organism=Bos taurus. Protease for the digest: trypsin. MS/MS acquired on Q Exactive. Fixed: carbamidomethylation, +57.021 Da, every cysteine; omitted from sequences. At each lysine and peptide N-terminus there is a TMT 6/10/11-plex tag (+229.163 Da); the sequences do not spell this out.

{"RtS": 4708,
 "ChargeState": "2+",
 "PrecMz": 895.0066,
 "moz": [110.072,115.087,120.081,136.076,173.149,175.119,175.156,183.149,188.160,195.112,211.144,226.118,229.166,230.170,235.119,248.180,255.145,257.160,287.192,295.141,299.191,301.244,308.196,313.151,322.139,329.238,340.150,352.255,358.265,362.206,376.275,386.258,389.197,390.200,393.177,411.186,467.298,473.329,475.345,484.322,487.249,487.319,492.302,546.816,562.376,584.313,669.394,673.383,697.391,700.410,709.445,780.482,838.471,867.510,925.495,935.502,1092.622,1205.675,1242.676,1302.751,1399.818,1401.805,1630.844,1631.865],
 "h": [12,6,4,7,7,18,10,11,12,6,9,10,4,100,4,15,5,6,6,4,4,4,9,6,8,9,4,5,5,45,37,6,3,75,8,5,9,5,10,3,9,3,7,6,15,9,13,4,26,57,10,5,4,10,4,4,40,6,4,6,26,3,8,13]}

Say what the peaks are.
whole tag	230.170
b1	390.200
y11^2+	700.410
a1	362.206
y8	1092.622
y1	376.275
y11	1399.818
b4	697.391
y3	562.376
a4	669.394
int(PL-28)	183.149
y4	709.445
int(PQ)	226.118
y6	867.510
y2	475.345
int(PPL)	308.196
b2	487.249
int(PL)	211.144
int(SAFS)	393.177
int(PP)	195.112
y10	1302.751
y8^2+	546.816
int(PQS)	313.151
y5	780.482
y1-18	358.265
immonium F	120.081
int(PQS-18)	295.141

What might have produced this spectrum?
#1 CPPLPQSAFSVK	firm, 99%

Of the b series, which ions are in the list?
b1, b2 and b4.

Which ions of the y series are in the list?
y1, y2, y3, y4, y5, y6, y8, y10 and y11.